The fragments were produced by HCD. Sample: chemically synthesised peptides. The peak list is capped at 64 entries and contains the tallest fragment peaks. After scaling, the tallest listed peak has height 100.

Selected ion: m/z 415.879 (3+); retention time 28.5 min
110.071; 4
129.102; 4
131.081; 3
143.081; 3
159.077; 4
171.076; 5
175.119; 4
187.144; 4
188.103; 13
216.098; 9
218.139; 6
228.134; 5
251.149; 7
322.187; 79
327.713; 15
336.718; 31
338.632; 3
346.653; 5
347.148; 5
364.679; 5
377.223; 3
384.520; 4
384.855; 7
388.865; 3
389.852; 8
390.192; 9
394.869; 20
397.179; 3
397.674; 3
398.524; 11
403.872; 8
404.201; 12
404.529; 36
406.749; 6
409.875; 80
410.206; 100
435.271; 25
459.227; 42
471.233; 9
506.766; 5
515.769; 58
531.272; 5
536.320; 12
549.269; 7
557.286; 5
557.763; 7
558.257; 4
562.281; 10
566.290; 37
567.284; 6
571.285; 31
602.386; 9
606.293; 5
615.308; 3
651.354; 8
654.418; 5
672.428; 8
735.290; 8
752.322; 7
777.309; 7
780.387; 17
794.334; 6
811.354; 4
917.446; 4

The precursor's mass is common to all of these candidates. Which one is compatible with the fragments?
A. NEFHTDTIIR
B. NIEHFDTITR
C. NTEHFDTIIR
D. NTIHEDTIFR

Select D (NTIHEDTIFR).

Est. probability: 0.99
Ion assignments: 110.071 H immonium; 175.119 y1; 188.103 a2; 216.098 b2; 218.139 y3++; 251.149 internal IH; 322.187 y2; 346.653 b6-H2O++; 347.148 b6-NH3++; 397.179 b7-H2O++; 409.875 parent-H2O+++; 410.206 parent-NH3+++; 435.271 y3; 459.227 y7++; 506.766 y8-H2O++; 515.769 y8++; 536.320 y4; 557.286 y9-H2O++; 566.290 y9++; 780.387 y6; 794.334 b7-NH3; 811.354 b7; 917.446 y7